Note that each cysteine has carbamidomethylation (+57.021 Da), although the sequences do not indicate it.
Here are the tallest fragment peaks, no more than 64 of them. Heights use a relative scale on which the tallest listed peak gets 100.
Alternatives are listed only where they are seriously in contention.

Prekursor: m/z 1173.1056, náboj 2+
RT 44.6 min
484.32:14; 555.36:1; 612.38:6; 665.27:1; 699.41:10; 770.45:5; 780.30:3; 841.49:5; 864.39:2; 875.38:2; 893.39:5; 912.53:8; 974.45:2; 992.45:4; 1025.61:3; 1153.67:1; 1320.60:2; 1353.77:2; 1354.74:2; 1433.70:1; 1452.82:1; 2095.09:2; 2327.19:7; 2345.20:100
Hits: {"YSLEGDDIVAEQIAAASGAPLVR": "almost certain, 99%"}
PTMs: none
Molecular formula: C102H165N27O36
Bond coverage: 14 of 22
Protein: Porphyromonas-type peptidyl-arginine deiminase (CCNA_00211, A0A0H3C5E1)
Species: Caulobacter vibrioides
Ions assigned: y4 (484.32) | y5 (555.36) | y6 (612.38) | b6 (665.27) | y7 (699.41) | y8 (770.45) | b7 (780.30) | y9 (841.49) | b8-H2O (875.38) | b8 (893.39) | y10 (912.53) | b9-H2O (974.45) | b9 (992.45) | y11 (1025.61) | y12 (1153.67) | b12 (1320.60) | y14 (1353.77) | b13 (1433.70) | y15 (1452.82) | y21 (2095.09) | parent (2345.20)

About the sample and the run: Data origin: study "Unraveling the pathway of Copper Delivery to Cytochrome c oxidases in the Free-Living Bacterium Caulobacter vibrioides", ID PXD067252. Material from Caulobacter vibrioides NA1000 was analysed. The protease used was trypsin. Run on timsTOF Pro.